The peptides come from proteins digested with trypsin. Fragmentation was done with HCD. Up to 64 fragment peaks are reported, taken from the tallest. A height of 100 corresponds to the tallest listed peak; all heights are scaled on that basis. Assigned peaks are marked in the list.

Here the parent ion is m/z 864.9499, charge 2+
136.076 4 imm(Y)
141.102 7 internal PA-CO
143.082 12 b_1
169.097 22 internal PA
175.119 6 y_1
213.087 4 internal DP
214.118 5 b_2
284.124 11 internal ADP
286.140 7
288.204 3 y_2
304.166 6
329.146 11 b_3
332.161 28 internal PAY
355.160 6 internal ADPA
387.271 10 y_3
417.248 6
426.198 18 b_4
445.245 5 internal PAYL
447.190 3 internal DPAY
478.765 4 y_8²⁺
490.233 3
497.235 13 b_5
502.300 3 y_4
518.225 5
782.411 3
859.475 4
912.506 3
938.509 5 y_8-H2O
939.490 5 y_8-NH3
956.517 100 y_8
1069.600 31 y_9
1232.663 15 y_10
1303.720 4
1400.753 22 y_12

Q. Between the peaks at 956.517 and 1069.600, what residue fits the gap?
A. A difference of 113.083 is observed; it matches leucine or isoleucine (L/I), residue mass 113.084.

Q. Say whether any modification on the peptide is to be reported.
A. Yes, record carbamylation on the N-terminus.

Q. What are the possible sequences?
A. {"[Carbamyl]-VADPAYLPTQQDVLR": 0.99}

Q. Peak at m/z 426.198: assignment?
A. m/z 426.198 is b_4: the first 4 residues (VADP), charge 1+.